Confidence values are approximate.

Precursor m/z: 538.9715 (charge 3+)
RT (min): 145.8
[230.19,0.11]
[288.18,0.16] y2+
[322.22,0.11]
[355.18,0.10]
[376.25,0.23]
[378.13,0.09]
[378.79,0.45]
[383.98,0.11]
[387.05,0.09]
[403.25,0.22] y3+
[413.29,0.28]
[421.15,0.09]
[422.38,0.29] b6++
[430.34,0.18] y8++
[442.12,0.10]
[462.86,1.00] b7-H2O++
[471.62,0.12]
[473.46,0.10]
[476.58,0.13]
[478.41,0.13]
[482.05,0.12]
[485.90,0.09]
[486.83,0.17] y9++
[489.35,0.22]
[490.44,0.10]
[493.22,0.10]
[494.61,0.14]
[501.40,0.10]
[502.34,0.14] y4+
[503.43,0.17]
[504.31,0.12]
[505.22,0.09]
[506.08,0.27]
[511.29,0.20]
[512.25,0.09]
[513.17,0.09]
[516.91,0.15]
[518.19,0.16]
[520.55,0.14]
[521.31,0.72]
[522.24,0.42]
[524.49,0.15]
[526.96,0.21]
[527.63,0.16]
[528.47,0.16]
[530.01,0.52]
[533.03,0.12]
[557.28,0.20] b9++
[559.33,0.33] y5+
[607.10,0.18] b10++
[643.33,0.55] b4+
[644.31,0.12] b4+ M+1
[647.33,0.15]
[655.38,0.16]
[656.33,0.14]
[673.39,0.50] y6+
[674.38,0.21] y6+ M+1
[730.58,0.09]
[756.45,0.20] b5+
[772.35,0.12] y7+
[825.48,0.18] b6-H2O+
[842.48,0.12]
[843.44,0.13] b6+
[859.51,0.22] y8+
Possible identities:
* [TMT6plex]-GDQILSVNGVDLR	near certain, 99%
Modified residues: a TMT 6/10/11-plex tag on the N-terminus
Precursor error: -0.8 ppm
Intensity explained: 40%
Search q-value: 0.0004
Organism: Mus musculus

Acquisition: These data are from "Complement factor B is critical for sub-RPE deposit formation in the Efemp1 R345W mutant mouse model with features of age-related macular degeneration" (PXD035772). This sample is of Mus musculus origin. The digesting enzyme was trypsin. These are CID spectra acquired on Orbitrap Fusion Lumos. MS2 resolution: low (0.5 m/z tolerance).